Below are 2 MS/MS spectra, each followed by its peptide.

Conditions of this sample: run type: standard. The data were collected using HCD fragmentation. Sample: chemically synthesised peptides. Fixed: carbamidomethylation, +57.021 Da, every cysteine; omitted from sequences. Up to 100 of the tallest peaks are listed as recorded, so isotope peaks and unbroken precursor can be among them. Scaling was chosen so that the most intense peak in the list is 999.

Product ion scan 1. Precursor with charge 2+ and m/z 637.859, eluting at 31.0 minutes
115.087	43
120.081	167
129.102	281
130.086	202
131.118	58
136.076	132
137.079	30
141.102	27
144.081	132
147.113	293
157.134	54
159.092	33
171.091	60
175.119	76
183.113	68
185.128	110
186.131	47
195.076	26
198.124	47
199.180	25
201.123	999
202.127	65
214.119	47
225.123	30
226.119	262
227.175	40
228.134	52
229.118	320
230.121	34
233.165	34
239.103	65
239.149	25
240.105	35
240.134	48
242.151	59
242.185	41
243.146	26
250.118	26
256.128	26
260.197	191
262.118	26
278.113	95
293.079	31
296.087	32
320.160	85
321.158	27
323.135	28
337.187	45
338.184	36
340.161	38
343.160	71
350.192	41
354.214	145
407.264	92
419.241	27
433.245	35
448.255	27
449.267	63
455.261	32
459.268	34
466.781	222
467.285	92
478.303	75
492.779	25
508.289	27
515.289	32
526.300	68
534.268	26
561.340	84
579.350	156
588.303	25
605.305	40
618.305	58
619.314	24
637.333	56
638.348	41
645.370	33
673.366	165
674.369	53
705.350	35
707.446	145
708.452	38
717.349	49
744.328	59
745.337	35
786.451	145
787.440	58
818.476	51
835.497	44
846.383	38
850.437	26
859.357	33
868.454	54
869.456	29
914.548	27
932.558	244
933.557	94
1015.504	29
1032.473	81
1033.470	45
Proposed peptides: {"DLNPQKTAFLK": 0.99}
Elemental formula: C58H95N15O17
Bonds covered: 9 of 10
Ions assigned: immonium F 120.081, y1-H2O 129.102, y1-NH3 130.086, y1 147.113, internal PQ-CO 198.124, a2 201.123, a2 M+1 202.127, internal PQ 226.119, internal LN 228.134, b2 229.118, b2 M+1 230.121, y2-H2O 242.185, y2 260.197, internal TAF 320.160, internal NPQ 340.161, b3 343.160, internal PQK 354.214, y3 407.264, internal TAFL 433.245, internal KTAF 448.255, internal PQKT 455.261, y8++ 466.781, y8++ M+1 467.285, y4 478.303, y9-NH3++ 515.289, internal PQKTA 526.300, y5-H2O 561.340, y5 579.350, internal PQKTAF 673.366, internal PQKTAF M+1 674.369, y6 707.446, y6 M+1 708.452, y7-NH3 818.476, y7 835.497, b8-H2O 850.437, b8 868.454, b8 M+1 869.456, y8-H2O 914.548, y8 932.558, y8 M+1 933.557

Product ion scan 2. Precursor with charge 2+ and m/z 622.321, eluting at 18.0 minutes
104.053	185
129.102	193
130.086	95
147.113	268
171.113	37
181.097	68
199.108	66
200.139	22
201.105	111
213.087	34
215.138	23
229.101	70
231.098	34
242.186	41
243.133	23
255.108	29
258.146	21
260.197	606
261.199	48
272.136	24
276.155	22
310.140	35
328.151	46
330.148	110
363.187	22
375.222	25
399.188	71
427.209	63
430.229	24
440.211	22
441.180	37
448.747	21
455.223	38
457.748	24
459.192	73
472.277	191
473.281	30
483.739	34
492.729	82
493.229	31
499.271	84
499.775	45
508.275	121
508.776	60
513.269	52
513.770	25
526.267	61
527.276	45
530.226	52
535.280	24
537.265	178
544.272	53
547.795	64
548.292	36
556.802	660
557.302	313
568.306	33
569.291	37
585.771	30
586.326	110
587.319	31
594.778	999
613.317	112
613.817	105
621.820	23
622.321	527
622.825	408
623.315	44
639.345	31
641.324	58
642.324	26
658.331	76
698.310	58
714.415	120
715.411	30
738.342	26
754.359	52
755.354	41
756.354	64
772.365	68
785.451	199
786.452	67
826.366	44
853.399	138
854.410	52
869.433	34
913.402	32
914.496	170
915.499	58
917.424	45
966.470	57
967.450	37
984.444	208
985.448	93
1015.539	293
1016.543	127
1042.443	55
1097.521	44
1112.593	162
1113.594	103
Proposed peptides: {"MPTEAKNPDIK": 0.99}
Elemental formula: C53H90N14O18S
Bonds covered: 10 of 10
Ions assigned: immonium M 104.053, y1-H2O 129.102, y1-NH3 130.086, y1 147.113, internal PT-CO 171.113, internal PT-H2O 181.097, internal PT 199.108, internal AK 200.139, a2 201.105, internal PD 213.087, b2 229.101, internal TE 231.098, y2-H2O 242.186, y2 260.197, y2 M+1 261.199, internal PTE-H2O 310.140, internal PTE 328.151, b3 330.148, y3 375.222, internal PTEA 399.188, internal TEAK 430.229, internal NPDI 440.211, b4-H2O 441.180, y8-H2O++ 448.747, internal KNPD 455.223, y8++ 457.748, b4 459.192, y4 472.277, y4 M+1 473.281, b9++ 492.729, b9++ M+1 493.229, y9-H2O++ 499.271, y9-H2O++ M+1 499.775, y9++ 508.275, y9++ M+1 508.776, b5 530.226, y10-H2O++ 547.795, y10-H2O++ M+1 548.292, y10++ 556.802, y10++ M+1 557.302, y5-H2O 568.306, y5-NH3 569.291, y5 586.326, precursor-H2O++ 613.317, precursor-H2O++ M+1 613.817, precursor++ 622.321, precursor++ M+1 622.825, internal PTEAKN 641.324, internal PTEAKN M+1 642.324, b6 658.331, y6 714.415, b7-H2O 754.359, b7 772.365, y7 785.451, y7 M+1 786.452, y8 914.496, y8 M+1 915.499, b9 984.444, b9 M+1 985.448, y9 1015.539, y9 M+1 1016.543, b10 1097.521, y10 1112.593, y10 M+1 1113.594